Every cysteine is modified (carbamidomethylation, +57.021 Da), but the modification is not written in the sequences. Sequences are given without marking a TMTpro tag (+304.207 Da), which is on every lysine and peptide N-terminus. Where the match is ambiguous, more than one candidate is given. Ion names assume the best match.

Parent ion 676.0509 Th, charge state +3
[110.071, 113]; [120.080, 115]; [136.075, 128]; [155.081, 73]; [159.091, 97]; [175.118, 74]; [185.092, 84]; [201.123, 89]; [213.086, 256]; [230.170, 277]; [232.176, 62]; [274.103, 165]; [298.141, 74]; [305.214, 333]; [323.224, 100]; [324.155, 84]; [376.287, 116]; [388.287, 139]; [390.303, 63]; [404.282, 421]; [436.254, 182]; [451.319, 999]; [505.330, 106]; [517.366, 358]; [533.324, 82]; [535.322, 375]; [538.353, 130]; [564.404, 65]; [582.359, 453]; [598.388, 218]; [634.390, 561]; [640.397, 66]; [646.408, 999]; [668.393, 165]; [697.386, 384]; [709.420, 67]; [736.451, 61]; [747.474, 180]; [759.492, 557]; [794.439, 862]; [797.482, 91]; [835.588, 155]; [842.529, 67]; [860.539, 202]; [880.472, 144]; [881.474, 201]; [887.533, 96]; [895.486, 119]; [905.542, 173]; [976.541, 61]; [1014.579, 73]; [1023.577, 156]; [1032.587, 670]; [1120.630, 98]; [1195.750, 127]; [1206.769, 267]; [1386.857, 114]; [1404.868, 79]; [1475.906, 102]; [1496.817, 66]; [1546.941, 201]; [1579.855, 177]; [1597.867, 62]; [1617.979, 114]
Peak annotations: 451.319 -> y1, 582.359 -> y2, 697.386 -> y3, 794.439 -> y4, 895.486 -> y5, 404.282 -> b1, 517.366 -> b2, 646.408 -> b3, 759.492 -> b4, 860.539 -> b5, 1032.587 -> b7, 976.541 -> y6-H2O, 842.529 -> b5-H2O, 1014.579 -> b7-H2O, 376.287 -> a1, 185.092 -> int. PD-CO, 201.123 -> int. VT, 213.086 -> int. PD, 274.103 -> int. TGD, 305.214 -> cleaved tag
Call: VIELTGDVTPDMK (prob. 0.99)
Mods: only the fixed ones
Formula: C77[13C]14H154N16[15N]4O28S
Mass error: -0.2 ppm
From protein: Activating signal cointegrator 1 complex subunit 3 (Ascc3, E9PZJ8)
Position in protein: 1405-1417

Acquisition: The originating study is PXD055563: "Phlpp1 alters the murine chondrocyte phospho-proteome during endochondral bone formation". The sample was obtained from Mus musculus. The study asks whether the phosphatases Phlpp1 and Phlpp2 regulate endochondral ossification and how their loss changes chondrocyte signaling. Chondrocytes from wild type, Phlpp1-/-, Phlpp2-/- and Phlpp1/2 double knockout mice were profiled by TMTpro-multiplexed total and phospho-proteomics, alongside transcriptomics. Experimental condition: material: chondrocytes; extract: total protein (unenriched); fraction: 03. enzyme=trypsin. These spectra were measured on Orbitrap Fusion Lumos.